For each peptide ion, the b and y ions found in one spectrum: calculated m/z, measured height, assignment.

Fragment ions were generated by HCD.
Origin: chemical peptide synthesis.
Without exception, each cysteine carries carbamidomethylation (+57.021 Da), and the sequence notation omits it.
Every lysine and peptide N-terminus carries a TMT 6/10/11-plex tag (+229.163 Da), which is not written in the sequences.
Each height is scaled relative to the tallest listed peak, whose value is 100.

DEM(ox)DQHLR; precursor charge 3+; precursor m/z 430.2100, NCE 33
425.262 100 "y3", 288.203 84 "y2", 474.240 77 "b2", 175.119 58 "y1"
213.135 43 "y3++", 553.320 21 "y4", 736.302 20 "b4", 277.164 16 "y4++"
668.347 15 "y5", 621.275 11 "b3", 334.677 10 "y5++", 864.361 6 "b5"
501.213 5 "b6++", 408.195 2 "y6++", 472.716 2 "y7++"

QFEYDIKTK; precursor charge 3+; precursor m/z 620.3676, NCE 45
358.229 100 "b1", 912.430 91 "b5", 477.323 67 "y2", 634.340 51 "b3"
376.276 48 "y1", 505.297 35 "b2", 474.336 26 "y4++", 120.081 16 "immonium F"
1025.514 16 "b6", 797.403 14 "b4", 834.581 10 "y3", 417.794 8 "y3++"
751.437 8 "y8++", 947.665 5 "y4", 531.850 4 "y5++", 613.381 4 "y6++"
677.903 4 "y7++", 1062.692 4 "y5", 691.890 2 "b7++"

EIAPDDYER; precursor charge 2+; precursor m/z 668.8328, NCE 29
870.441 100 "b6", 467.225 97 "y3", 582.252 76 "y4", 755.414 68 "b5"
543.334 50 "b3", 175.119 41 "y1", 359.213 35 "b1", 472.297 30 "b2"
1162.547 28 "b8", 978.453 24 "y8", 865.369 22 "y7", 794.332 20 "y6"
1033.504 13 "b7", 304.162 3 "y2", 697.279 1 "y5"

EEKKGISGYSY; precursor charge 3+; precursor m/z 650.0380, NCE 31
840.500 100 "b9++", 758.969 86 "b8++", 182.081 83 "y1", 269.113 69 "y2"
884.016 58 "b10++", 730.458 39 "b7++", 730.929 33 "y9++", 795.451 33 "y10++"
359.213 25 "b1", 488.255 25 "b2", 686.942 19 "b6++", 601.889 17 "b4++"